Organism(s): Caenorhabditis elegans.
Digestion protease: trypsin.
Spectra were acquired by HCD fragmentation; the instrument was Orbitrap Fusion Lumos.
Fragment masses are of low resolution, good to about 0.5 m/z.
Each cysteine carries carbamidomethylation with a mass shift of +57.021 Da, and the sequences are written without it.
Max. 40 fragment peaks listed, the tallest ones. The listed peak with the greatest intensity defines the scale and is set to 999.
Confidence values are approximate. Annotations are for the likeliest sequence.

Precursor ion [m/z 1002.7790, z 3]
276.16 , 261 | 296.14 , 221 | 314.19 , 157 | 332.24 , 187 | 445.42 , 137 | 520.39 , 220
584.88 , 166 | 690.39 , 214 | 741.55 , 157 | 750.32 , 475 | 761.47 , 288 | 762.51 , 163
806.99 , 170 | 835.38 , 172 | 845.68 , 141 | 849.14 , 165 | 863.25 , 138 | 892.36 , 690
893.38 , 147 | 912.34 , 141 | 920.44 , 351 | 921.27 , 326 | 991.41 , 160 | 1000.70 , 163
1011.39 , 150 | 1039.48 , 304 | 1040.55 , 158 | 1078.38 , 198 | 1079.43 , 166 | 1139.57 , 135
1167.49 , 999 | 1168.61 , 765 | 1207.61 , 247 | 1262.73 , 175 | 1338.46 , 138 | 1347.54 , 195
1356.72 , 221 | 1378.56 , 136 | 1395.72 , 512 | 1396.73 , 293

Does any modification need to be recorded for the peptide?
None.

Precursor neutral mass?
With 1.00728 as the proton mass, (m/z − 1.00728) × 3 = 3005.315 Da.

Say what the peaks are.
y2 +YN	296.14
y6	750.32
y8 +GI	920.44
y9 +A	991.41
y10 +S	1078.38
y11 +E	1207.61
y12 +M	1338.46
y13 +G	1395.72
b5	690.39
b6 +A	761.47
b7 +M	892.36
b8 +F	1039.48
b8 2+	520.39
b9 +Q	1167.49
b14 2+	835.38
y13-NH3	1378.56
a2	276.16
a9	1139.57
b6 isotope	762.51
b7 isotope	893.38
b8 isotope	1040.55
y10 isotope	1079.43
b9 isotope	1168.61
y13 isotope	1396.73

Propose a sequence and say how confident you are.
FRCPEAMFQPSFLGMESAGIHETSYN (very strong)

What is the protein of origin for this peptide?
Actin-1 (act-1, P0DM41), residues 256 to 281.

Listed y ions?
y2, y6, y8, y9, y10, y11, y12 and y13.

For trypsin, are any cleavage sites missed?
It contains 1, located after R2.